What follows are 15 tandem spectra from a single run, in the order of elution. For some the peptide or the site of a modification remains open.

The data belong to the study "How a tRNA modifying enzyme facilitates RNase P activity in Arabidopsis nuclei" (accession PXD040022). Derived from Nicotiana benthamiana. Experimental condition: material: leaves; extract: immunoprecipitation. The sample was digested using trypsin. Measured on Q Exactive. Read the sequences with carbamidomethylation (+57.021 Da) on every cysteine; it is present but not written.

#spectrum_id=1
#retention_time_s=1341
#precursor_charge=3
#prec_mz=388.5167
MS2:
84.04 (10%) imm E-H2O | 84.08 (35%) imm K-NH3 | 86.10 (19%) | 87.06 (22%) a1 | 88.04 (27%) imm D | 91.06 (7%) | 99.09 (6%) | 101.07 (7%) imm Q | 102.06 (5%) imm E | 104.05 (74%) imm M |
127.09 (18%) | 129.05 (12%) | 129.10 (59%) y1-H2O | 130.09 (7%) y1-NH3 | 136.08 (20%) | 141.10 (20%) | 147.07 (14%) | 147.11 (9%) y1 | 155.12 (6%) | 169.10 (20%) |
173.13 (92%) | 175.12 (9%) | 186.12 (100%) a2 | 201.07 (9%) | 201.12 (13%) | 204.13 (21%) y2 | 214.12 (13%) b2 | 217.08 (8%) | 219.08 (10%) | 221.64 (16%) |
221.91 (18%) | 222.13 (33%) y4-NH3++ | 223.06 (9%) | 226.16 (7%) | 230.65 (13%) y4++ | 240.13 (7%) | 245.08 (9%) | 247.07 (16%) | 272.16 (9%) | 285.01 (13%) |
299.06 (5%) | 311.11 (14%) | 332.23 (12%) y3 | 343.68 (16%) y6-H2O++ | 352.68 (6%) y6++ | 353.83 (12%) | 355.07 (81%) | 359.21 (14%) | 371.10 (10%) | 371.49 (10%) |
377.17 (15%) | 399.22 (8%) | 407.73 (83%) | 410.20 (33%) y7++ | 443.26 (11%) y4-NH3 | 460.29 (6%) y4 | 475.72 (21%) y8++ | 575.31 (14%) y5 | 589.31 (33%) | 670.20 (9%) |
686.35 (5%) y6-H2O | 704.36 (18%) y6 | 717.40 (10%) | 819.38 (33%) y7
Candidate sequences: {"NVMDEDQKGK": 0.99}
Mods: none | Mass error: -0.5 ppm | Matched intensity: 47% | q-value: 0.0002

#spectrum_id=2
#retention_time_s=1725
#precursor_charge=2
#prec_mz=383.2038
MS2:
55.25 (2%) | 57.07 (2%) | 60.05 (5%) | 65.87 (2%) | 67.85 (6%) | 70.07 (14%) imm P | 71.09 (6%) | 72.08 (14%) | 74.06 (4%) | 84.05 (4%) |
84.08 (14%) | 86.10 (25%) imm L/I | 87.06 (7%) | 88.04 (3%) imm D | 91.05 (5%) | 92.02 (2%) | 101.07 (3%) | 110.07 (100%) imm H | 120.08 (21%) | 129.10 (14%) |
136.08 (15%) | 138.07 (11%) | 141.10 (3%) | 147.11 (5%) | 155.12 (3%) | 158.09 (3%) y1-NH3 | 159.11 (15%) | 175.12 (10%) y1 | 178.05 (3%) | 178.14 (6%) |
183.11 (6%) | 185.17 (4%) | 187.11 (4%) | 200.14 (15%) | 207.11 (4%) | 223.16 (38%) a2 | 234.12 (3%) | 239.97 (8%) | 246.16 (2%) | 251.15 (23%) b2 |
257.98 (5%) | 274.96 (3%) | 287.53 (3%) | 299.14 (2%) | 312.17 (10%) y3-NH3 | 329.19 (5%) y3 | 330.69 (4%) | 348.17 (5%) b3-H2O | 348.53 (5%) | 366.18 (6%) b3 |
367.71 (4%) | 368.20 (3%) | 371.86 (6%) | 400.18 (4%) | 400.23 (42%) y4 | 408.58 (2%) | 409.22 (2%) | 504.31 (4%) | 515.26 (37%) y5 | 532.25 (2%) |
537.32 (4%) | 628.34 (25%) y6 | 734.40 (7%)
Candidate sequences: {"HLDAPGR": 0.99}
Mods: none | Mass error: +0.1 ppm | Matched intensity: 55% | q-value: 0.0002

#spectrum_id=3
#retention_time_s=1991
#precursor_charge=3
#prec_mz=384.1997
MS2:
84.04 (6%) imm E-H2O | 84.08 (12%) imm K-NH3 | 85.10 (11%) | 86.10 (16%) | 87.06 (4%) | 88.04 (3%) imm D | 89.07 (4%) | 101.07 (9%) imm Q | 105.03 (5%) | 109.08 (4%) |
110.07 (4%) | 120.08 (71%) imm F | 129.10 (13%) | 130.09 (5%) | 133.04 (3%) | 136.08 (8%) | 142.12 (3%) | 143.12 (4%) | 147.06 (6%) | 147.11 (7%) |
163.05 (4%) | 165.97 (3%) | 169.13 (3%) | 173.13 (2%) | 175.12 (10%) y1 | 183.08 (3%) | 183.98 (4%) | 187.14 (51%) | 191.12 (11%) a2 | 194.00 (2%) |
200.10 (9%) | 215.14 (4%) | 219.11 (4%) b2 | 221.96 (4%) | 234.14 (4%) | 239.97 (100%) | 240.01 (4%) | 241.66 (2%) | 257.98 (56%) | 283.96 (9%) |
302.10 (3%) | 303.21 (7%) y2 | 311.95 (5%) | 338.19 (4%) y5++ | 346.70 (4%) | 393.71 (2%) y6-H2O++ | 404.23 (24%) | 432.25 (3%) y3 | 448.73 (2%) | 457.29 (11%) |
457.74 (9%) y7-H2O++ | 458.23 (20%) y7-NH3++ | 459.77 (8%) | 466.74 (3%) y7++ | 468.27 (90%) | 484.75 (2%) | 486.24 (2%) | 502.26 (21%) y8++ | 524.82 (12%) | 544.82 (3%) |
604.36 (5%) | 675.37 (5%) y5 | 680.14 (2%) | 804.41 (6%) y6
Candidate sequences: {"FAQEDKEKR": 0.99}
Mods: none | Mass error: -0.5 ppm | Matched intensity: 28% | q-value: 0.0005

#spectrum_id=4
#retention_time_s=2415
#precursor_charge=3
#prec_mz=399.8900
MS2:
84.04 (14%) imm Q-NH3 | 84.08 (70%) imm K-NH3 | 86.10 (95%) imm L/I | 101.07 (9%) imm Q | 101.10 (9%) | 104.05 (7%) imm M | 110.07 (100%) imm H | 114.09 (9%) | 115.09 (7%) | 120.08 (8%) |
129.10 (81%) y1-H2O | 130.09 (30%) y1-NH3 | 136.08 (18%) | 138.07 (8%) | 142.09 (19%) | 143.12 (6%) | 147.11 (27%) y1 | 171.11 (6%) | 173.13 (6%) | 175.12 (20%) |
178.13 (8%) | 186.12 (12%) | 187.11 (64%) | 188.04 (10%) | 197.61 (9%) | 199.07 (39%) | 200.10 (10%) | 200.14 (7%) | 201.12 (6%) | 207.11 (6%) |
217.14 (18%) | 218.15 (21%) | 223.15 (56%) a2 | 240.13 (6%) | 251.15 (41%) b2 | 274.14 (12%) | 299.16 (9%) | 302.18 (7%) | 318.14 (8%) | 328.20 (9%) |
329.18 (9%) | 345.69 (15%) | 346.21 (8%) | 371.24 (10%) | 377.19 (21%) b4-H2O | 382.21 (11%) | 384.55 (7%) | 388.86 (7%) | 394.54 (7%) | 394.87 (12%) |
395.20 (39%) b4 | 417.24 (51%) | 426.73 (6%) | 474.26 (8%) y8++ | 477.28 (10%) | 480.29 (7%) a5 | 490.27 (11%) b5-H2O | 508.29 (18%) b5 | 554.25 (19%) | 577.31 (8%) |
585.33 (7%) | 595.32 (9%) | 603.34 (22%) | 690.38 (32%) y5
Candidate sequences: {"HISGLQRMQK": 0.45}

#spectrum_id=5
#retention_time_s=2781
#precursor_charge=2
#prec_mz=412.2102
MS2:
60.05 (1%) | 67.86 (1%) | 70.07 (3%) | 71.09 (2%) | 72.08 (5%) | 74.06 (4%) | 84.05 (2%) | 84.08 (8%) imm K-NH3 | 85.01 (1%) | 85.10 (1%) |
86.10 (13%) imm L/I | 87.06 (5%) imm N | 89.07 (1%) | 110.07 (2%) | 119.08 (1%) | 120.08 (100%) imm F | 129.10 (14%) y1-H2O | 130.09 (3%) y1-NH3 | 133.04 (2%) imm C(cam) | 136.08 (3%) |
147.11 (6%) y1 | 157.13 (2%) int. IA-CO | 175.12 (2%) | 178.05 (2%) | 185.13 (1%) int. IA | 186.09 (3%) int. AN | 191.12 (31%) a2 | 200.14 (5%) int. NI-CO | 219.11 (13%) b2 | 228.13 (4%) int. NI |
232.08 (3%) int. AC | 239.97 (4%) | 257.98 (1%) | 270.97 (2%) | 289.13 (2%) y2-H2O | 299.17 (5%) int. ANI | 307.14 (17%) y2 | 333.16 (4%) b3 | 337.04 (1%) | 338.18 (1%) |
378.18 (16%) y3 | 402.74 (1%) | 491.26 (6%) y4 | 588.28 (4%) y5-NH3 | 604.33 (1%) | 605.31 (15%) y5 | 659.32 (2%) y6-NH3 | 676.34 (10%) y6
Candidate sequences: {"FANIACK": 0.99}
Mods: only the fixed ones | Mass error: +0.0 ppm | Matched intensity: 87% | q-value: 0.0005

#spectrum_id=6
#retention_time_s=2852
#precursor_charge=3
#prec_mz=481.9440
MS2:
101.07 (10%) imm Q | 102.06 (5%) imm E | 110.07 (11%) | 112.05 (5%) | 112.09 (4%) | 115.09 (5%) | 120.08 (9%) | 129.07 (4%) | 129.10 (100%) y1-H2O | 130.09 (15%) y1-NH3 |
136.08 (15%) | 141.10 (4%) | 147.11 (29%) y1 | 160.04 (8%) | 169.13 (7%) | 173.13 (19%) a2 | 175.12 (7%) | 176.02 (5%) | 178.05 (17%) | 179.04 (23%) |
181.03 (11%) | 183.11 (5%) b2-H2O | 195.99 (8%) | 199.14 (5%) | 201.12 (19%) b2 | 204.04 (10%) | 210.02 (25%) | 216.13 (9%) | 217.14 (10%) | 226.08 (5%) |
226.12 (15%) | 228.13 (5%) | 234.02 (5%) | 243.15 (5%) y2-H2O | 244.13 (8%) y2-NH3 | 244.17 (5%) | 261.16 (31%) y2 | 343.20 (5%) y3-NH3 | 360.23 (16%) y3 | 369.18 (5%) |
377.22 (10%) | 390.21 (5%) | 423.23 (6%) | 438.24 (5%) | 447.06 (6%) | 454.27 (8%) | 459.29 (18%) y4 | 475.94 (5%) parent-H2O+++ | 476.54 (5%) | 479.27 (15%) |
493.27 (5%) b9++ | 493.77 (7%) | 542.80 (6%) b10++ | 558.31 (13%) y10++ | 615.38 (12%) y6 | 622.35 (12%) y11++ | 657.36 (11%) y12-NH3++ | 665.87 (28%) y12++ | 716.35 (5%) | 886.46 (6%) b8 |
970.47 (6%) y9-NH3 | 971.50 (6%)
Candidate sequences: {"ISKKQDEGVVVNK": 0.99}
Mods: none | Mass error: +0.6 ppm | Matched intensity: 55% | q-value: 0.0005

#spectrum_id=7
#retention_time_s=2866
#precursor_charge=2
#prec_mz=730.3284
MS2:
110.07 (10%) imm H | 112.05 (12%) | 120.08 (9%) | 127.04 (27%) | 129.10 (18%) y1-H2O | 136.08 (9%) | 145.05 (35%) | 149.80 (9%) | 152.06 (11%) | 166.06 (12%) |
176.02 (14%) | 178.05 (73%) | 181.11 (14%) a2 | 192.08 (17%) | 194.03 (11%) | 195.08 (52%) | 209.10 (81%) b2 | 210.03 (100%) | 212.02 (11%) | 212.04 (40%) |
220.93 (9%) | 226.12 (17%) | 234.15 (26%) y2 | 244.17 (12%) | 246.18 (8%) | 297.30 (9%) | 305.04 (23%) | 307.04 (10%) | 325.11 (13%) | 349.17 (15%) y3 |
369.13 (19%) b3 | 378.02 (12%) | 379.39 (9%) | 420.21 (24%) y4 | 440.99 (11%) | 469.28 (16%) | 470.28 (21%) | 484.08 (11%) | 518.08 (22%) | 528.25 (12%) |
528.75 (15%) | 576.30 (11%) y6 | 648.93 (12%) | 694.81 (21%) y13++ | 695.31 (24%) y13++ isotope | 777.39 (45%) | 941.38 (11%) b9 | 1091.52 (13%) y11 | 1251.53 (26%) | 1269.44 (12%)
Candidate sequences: {"AHCDGETLGVADSK": 0.99}
Mods: only the fixed ones | Mass error: +0.9 ppm | Matched intensity: 27% | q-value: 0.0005

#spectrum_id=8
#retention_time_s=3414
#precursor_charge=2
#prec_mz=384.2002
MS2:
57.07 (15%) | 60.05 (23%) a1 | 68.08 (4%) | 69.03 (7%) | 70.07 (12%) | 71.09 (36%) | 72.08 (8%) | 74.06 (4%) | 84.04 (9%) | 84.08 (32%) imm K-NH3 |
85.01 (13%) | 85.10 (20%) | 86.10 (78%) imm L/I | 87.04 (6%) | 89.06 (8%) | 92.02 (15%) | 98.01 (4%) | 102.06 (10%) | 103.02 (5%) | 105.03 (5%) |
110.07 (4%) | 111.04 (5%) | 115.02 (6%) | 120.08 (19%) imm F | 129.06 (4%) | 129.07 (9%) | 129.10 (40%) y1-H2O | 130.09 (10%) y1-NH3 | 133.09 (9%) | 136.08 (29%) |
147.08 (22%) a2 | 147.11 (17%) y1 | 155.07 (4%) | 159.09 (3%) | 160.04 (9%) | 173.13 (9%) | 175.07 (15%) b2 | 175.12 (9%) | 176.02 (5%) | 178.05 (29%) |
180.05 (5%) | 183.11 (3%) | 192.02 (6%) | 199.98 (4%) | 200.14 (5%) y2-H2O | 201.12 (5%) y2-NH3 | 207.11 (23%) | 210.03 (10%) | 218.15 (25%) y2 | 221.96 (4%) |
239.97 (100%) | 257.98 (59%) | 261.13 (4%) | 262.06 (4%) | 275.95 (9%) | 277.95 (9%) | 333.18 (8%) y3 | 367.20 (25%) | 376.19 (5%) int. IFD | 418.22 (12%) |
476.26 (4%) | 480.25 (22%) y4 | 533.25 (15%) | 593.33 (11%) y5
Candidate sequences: {"SSIFDAK": 0.85}
Mods: none | Mass error: -0.4 ppm | Matched intensity: 35% | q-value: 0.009

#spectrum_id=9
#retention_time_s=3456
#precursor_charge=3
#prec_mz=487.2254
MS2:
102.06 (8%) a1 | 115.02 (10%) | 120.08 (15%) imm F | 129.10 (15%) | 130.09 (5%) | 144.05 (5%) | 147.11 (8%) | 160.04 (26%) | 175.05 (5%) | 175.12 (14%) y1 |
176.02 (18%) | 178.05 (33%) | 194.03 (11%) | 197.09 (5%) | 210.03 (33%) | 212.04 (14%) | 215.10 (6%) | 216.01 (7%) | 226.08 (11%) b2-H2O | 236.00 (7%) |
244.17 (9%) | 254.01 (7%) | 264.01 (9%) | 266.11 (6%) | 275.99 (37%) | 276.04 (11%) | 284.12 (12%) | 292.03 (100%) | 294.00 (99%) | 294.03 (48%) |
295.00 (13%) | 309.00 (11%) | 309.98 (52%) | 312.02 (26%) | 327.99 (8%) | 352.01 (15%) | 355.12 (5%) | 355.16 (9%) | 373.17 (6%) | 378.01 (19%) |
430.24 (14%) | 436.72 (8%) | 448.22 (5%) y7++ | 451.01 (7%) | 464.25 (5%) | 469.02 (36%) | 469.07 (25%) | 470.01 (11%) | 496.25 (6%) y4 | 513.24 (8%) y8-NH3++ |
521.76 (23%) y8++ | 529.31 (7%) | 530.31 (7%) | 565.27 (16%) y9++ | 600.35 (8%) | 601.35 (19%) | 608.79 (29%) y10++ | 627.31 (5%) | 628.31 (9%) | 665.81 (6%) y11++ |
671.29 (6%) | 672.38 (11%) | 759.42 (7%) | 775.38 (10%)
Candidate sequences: {"ENSSFRENSSFR": 0.90}
Mods: none | Mass error: +3.8 ppm | Matched intensity: 13% | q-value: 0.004

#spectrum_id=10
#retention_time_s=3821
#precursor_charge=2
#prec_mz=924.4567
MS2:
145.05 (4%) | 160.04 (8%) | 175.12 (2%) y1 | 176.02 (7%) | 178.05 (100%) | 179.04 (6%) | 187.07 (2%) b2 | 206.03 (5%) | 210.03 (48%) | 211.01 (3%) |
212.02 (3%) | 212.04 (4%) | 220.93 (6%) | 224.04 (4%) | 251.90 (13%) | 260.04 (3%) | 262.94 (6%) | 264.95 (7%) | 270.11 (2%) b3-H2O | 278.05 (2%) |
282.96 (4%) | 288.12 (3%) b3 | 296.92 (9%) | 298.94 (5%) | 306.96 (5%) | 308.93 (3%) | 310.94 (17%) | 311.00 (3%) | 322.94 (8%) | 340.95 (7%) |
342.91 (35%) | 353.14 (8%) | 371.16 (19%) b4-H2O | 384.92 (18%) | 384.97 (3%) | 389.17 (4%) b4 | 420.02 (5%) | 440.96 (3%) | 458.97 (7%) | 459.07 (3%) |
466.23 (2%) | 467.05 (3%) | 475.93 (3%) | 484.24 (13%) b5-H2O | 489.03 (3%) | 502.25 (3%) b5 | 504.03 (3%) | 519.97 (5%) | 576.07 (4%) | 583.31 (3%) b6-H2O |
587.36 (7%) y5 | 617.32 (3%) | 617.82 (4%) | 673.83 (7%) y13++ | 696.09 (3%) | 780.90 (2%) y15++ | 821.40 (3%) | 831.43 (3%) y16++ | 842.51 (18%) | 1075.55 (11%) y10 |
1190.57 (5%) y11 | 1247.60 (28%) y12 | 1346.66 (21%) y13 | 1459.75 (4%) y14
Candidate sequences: {"DATTIVGDGSTQDAVNKR": 0.99}
Mods: none | Mass error: -1.8 ppm | Matched intensity: 25% | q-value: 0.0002

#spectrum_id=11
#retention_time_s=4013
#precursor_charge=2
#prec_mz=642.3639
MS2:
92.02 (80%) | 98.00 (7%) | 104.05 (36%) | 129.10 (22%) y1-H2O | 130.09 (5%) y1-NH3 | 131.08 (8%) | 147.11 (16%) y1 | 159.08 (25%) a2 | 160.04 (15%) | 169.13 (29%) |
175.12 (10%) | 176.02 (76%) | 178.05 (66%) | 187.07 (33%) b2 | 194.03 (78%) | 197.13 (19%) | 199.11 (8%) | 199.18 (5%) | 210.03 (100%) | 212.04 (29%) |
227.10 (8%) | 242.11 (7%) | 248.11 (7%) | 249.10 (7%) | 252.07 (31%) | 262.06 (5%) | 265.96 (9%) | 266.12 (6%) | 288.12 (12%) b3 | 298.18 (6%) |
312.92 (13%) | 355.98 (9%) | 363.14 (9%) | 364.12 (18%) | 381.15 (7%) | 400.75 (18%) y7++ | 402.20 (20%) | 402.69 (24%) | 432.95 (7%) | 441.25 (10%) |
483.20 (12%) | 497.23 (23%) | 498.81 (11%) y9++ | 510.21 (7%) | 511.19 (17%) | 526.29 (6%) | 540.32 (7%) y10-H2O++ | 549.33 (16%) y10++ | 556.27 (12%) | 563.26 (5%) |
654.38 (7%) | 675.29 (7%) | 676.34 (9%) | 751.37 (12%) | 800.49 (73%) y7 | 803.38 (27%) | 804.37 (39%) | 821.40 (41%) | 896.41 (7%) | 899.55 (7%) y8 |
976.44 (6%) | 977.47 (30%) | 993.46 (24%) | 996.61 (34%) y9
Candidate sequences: {"GETPVPESVLKK": 0.90}
Mods: none | Mass error: -0.0 ppm | Matched intensity: 21% | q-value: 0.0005

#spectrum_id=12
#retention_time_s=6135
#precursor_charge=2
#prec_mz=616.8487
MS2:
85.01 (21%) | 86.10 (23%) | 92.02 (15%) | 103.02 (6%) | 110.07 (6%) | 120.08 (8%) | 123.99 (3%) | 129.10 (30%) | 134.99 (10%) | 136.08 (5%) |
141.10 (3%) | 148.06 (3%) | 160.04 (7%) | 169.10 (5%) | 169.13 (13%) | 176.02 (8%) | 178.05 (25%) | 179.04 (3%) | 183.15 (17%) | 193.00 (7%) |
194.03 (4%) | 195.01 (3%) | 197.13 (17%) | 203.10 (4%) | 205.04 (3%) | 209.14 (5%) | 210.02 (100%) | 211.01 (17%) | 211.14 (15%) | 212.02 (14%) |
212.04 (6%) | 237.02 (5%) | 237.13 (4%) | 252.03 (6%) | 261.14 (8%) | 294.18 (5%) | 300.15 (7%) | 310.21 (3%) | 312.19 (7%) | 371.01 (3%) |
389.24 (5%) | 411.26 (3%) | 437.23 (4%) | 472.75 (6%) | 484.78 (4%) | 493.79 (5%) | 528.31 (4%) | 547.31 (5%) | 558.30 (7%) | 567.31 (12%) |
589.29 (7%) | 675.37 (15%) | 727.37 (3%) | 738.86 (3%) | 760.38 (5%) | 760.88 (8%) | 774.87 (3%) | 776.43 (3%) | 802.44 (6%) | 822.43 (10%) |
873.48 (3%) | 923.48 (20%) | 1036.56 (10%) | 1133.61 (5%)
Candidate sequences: unknown

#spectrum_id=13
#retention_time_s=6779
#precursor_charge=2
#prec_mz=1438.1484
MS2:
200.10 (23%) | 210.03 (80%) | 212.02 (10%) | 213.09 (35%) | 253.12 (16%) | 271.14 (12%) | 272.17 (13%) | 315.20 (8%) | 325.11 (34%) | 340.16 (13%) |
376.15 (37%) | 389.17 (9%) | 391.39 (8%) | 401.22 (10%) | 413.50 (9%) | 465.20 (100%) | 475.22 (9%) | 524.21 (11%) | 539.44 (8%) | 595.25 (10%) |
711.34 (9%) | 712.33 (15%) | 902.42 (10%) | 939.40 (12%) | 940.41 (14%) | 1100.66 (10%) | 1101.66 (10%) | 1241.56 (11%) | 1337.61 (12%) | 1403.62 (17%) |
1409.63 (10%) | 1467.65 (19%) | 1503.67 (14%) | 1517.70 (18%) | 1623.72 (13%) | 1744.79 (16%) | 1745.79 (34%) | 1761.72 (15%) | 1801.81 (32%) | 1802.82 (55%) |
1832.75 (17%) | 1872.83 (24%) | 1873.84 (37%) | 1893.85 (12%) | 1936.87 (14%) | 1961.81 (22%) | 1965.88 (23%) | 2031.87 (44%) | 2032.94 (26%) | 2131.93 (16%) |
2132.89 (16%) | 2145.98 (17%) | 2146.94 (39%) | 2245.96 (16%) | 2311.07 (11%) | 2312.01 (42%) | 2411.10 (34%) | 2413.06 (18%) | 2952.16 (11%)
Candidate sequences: none found

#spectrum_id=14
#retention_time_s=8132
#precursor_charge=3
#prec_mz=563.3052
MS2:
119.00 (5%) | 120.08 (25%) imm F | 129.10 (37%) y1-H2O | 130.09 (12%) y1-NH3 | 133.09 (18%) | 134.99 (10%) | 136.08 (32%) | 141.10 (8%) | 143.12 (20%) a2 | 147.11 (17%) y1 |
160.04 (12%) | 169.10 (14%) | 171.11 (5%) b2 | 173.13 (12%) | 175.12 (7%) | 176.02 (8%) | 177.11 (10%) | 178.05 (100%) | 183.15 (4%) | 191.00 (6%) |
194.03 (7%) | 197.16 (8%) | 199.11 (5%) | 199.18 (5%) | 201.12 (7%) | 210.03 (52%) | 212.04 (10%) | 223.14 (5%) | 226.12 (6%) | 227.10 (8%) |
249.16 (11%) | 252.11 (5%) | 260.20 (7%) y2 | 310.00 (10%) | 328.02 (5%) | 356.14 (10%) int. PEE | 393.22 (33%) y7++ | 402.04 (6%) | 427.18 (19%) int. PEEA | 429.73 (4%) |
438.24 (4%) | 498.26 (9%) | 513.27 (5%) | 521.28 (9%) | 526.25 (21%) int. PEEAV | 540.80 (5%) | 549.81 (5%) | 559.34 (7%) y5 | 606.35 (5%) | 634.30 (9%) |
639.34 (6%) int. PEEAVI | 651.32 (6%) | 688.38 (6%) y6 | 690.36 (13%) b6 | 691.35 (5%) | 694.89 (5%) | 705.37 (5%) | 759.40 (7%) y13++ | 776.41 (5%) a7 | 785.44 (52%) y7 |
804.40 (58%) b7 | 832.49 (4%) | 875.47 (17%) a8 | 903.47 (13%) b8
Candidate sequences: {"GIFRTDNVPEEAVIK": 0.99}
Mods: none | Mass error: -0.2 ppm | Matched intensity: 45% | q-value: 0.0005

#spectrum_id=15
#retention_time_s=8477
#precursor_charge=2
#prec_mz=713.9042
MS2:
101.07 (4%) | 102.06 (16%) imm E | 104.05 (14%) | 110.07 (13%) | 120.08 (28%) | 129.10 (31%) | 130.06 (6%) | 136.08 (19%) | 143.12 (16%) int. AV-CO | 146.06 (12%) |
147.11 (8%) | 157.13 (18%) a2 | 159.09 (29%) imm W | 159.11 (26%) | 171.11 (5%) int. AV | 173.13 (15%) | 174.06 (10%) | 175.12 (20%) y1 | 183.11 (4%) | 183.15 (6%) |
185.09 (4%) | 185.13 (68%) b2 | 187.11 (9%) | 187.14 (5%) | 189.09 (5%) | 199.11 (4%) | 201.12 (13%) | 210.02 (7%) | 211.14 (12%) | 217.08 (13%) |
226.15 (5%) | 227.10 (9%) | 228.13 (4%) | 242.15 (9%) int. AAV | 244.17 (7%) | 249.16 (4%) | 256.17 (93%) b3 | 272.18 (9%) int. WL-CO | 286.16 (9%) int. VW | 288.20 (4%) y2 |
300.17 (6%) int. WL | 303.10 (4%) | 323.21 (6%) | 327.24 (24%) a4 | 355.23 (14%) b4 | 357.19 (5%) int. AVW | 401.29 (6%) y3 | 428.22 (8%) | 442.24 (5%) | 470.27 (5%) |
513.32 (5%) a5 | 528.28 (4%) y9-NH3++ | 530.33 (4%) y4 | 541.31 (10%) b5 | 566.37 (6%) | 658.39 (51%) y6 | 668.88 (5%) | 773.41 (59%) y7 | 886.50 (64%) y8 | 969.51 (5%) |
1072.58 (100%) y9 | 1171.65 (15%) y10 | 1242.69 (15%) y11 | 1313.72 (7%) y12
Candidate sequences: {"IAAVWLDGAELLR": 0.99}
Mods: none | Mass error: -2.9 ppm | Matched intensity: 67% | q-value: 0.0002